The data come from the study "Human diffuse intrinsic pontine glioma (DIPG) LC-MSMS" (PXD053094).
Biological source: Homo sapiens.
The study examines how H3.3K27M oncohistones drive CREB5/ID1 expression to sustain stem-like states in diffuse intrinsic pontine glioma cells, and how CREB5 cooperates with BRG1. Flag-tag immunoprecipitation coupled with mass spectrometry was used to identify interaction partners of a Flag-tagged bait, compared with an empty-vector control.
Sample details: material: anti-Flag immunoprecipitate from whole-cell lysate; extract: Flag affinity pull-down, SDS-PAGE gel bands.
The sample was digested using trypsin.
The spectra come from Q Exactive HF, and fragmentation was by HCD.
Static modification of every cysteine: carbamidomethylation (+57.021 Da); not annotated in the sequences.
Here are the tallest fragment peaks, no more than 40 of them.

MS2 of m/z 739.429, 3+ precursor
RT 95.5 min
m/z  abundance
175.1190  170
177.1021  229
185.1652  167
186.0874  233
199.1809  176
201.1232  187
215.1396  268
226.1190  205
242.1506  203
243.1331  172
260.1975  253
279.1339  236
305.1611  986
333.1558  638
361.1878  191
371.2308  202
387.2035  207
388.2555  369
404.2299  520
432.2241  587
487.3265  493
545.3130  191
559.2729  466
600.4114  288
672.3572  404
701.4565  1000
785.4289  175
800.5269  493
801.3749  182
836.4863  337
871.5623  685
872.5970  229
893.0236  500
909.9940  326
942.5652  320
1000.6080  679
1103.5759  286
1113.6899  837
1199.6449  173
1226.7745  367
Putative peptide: AGGFVISDDKILEAVTLVQLK
Match probability: 0.99
Elemental formula: C101H170N24O31
Intensity explained: 78%
Bonds covered: 14 of 20
Precursor neutral mass: 2215.265 Da
Residues the ladder does not order: A1-G3, S7-K10, L20-K21
Explained peaks: 260.20 -> y2, 388.26 -> y3, 487.33 -> y4, 600.41 -> y5, 701.46 -> y6, 800.53 -> y7, 871.56 -> y8, 1000.61 -> y9, 1113.69 -> y10, 1226.77 -> y11, 836.49 -> y15^2+, 893.02 -> y16^2+, 942.57 -> y17^2+, 186.09 -> b3, 333.16 -> b4, 432.22 -> b5, 545.31 -> b6, 1103.58 -> b11, 371.23 -> y3-NH3, 1199.64 -> b12-NH3, 305.16 -> a4, 404.23 -> a5, 201.12 -> int(IS), 215.14 -> int(TL), 242.15 -> int(QL), 243.13 -> int(LE), 361.19 -> int(GGFV)